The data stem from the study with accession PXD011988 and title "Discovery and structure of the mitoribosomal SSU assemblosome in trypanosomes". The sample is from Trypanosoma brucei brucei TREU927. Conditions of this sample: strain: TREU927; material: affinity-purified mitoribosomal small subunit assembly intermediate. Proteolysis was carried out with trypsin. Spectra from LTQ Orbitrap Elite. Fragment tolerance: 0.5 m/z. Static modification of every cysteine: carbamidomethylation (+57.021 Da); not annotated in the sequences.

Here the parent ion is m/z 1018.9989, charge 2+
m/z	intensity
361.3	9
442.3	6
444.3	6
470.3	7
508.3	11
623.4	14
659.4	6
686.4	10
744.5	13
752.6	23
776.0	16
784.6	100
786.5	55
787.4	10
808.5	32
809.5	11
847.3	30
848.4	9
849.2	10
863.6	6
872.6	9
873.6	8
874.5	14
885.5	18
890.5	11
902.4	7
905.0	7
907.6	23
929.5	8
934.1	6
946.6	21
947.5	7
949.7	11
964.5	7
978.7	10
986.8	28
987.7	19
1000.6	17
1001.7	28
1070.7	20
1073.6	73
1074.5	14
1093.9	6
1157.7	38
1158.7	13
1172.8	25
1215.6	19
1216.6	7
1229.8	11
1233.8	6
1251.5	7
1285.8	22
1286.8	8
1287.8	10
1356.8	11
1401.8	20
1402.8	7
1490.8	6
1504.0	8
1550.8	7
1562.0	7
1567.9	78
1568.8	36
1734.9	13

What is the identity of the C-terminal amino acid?
R = arginine.

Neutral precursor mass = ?
2035.983 Da. Working: subtract the proton mass 1.00728 from the m/z, then multiply by 2.

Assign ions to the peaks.
- y(7)+, 808.5
- y(8)+, 907.6
- y(9)+, 1070.7
- y(10)+, 1157.7
- y(11)+, 1285.8
- y(12)+, 1356.8
- y(14)+, 1567.9
- y(14)++, 784.6
- y(15)++, 849.2
- y(17)++, 934.1
- b(5)+, 470.3
- b(8)+, 752.6
- b(12)+, 1229.8
- b(14)+, 1490.8
- b(16)+, 1734.9
- y(8)-NH3+, 890.5
- y(14)-NH3+, 1550.8
- b(9)-NH3+, 863.6
- b(10)-H2O+, 949.7
- a(5)+, 442.3
- y(7)+ isotope, 809.5
- y(10)+ isotope, 1158.7
- y(11)+ isotope, 1286.8
- y(14)+ isotope, 1568.8

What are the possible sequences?
GLGLEPNAQSYVNM[Oxidation]MLGAR - fairly confident or GLGLEPNAQSYVNMM[Oxidation]LGAR - doubtful
Same sequence; the site is what is uncertain.

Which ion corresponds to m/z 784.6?
The peak at m/z 784.6 is assigned to y(14)++, which represents the last 14 residues (PNAQSYVNMMLGAR), charge 2+.

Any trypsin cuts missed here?
None were missed.